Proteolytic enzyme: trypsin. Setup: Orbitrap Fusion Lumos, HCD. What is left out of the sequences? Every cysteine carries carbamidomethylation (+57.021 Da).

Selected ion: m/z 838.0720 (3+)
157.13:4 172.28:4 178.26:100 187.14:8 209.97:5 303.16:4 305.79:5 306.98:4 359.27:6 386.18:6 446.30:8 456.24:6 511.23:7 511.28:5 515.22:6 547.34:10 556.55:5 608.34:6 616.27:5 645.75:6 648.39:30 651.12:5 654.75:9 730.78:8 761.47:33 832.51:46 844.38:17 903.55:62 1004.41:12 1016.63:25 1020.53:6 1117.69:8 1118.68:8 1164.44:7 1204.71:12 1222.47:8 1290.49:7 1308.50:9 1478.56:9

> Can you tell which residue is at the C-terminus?
The residue is lysine (K).

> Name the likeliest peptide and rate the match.
#1 TFHETLDCCGSSTLAALTTSVLK, almost certain

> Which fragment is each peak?
359.27 = y3; 386.18 = b3; 446.30 = y4; 515.22 = b4; 547.34 = y5; 616.27 = b5; 645.75 = b11-H2O 2+; 648.39 = y6; 654.75 = b11 2+; 761.47 = y7; 832.51 = y8; 844.38 = b7; 903.55 = y9; 1004.41 = b8; 1016.63 = y10; 1117.69 = y11; 1164.44 = b9; 1204.71 = y12; 1290.49 = b11-H2O; 1308.50 = b11; 1478.56 = b13-H2O

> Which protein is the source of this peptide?
CD81 antigen (CD81, A0A8I5NPW7, Papio anubis), residues 187 to 209.